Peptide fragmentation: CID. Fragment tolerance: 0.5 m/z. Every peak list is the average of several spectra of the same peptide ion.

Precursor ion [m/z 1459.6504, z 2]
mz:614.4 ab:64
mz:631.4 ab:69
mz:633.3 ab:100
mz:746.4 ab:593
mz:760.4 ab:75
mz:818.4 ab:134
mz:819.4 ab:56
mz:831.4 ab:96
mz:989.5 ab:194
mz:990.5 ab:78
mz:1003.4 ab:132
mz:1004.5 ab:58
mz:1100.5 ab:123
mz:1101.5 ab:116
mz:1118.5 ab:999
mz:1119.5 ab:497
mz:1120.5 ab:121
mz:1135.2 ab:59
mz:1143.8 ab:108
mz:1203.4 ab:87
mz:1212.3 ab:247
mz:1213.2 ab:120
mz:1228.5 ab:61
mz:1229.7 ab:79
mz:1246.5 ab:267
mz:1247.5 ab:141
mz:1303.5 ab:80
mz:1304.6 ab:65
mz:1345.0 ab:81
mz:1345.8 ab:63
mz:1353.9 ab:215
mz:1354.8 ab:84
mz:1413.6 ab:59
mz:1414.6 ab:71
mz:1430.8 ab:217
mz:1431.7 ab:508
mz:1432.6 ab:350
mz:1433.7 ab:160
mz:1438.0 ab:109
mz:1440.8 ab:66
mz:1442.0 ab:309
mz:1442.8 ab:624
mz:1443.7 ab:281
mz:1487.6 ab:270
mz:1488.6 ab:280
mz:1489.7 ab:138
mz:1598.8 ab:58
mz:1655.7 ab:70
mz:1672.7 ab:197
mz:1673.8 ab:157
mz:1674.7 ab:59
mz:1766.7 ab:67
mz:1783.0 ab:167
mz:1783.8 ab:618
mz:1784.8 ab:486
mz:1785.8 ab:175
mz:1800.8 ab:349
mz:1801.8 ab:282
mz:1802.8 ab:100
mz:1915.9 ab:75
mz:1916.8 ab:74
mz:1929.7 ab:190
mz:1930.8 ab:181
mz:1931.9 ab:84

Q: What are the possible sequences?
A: E(pyro)TPWHGQGQDQGQGPSQESAAEQGAVEK [99%]

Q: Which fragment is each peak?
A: y6-NH3 = 614.4 | y6 = 631.4 | b5 = 633.3 | y7 = 760.4 | b7 = 818.4 | b7 isotope = 819.4 | y8 = 831.4 | y10 = 989.5 | y10 isotope = 990.5 | b9 = 1003.4 | b9 isotope = 1004.5 | b10-H2O or y11-H2O = 1100.5 | y11 or b10 = 1118.5 | y23^2+ = 1143.8 | y24^2+ = 1212.3 | b11 or y12 = 1246.5 | b12 = 1303.5 | b12 isotope = 1304.6 | y26^2+ = 1353.9 | b13-NH3 = 1414.6 | y14 = 1430.8 | b13 = 1431.7 | b13 isotope = 1432.6 | y15 = 1487.6 | b14 = 1488.6 | b14 isotope = 1489.7 | y16-NH3 = 1598.8 | b16 or y17 = 1672.7 | b17-NH3 or y18-NH3 = 1783.8 | y18 = 1800.8 | y18 isotope = 1801.8 | y19 = 1915.9 | y19 isotope = 1916.8 | b18 = 1929.7 | b18 isotope = 1930.8

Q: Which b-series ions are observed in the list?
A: b5, b7, b9, b12, b13, b14 and b18.